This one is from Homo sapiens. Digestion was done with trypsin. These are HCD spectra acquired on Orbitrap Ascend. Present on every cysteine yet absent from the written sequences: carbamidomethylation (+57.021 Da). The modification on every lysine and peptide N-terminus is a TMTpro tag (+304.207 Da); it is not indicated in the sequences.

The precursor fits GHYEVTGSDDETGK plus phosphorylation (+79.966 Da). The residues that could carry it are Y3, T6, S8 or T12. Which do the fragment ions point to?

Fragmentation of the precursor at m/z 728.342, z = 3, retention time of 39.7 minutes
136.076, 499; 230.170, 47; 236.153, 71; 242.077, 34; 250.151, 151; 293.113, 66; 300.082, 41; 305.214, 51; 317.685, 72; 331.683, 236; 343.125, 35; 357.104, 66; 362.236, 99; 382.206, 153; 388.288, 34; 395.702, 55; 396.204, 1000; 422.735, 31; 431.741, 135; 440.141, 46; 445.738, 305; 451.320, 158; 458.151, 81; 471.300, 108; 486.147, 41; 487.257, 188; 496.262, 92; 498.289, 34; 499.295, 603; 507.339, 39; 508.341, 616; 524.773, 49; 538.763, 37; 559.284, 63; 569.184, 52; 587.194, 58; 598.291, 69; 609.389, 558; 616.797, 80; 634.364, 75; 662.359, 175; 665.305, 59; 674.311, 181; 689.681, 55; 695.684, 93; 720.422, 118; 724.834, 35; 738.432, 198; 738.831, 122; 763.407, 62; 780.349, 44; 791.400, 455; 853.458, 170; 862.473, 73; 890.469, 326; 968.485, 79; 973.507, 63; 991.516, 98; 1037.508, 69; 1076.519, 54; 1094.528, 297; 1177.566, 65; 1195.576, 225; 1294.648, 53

Result: site S8, GHYEVTGS[Phospho]DDETGK. The fragment evidence, b6^2 at 496.262, b7^2 at 524.773 and b6 at 991.516, agrees with S8 but not with T6. The ions y3 at 609.389, y4 at 738.432 and y5 at 853.458 fit S8 and not T12. Compatible with b4^2 at 396.204, b4 at 791.400 and b5 at 890.469: S8. Not compatible: Y3.

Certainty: 99%
Interpreted peaks: b4^2 = 396.204, y2 = 508.341, b2 = 499.295, y3 = 609.389, imm Y = 136.076, b4 = 791.400, b5 = 890.469, b5^2 = 445.738, y8-H3PO4 = 1094.528, b3^2 = 331.683, y9-H3PO4 = 1195.576, y4 = 738.432, b6-H2O^2 = 487.257, b10-H3PO4^2 = 674.311, b3 = 662.359, y5 = 853.458, y1 = 451.320, b2^2 = 250.151, b11-H3PO4^2 = 738.831, y4-H2O = 720.422, a2 = 471.300, b1 = 362.236, b6 = 991.516, prec-H3PO4^3 = 695.684, b6^2 = 496.262, b9-H3PO4^2 = 616.797, y6 = 968.485, a3 = 634.364, a5 = 862.473, y9-H3PO4^2 = 598.291, y7-H3PO4 = 1037.508, int(YE) = 293.113, b8-H3PO4^2 = 559.284, b6-H2O = 973.507, a4 = 763.407, y10-H3PO4 = 1294.648, cleaved tag = 305.214, b7^2 = 524.773